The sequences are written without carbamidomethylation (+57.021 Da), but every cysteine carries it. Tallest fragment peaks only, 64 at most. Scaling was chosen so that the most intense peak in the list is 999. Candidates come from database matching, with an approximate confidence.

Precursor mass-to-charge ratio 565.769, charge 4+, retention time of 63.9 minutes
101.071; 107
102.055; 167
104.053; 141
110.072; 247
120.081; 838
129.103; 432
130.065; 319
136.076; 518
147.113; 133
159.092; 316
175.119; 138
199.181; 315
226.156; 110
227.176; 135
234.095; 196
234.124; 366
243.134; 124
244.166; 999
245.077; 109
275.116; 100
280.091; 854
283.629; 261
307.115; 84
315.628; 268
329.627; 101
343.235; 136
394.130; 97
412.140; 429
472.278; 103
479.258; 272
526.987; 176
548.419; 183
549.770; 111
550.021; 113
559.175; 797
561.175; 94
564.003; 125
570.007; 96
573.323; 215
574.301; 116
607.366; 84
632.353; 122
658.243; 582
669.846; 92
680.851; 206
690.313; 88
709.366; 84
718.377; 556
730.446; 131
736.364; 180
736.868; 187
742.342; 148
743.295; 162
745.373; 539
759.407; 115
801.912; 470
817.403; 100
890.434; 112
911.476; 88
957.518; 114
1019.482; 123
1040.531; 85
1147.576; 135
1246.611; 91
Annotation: 147.113 = y1; 244.166 = y2; 343.235 = y3; 472.278 = y4; 573.323 = y5; 759.407 = y6; 890.434 = y7; 1019.482 = y8; 1147.576 = y9; 574.301 = y9^2+; 680.851 = y11^2+; 745.373 = y12^2+; 801.912 = y13^2+; 412.140 = b3; 559.175 = b4; 280.091 = b4^2+; 658.243 = b5; 329.627 = b5^2+; 129.103 = y1-18; 226.156 = y2-18; 736.364 = y12-18^2+; 736.868 = y12-17^2+; 394.130 = b3-18; 549.770 = precursor-64^4+; 243.134 = int(LE); 102.055 = immonium E; 104.053 = immonium M; 110.072 = immonium H; 159.092 = immonium W; 550.021 = precursor-64^4+ 13C
Proposed sequence: HCNM(+15.99)VLENVKEMWTEVPK
Confidence: 0.99
Other candidates: nothing close
Modifications: oxidation on M4
Calculated monoisotopic mass: 2259.0486 Da
Share of listed intensity explained: 56%
Backbone bonds with an ion: 14 of 17
Source protein: Small nuclear ribonucleoprotein Sm D2 (SNRPD2, P62316)
Stretches of unproven order: H1-N3, N8-V9

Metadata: The sample derives from Homo sapiens. The protein sample was treated with trypsin for digestion. Precursor fragmentation: HCD.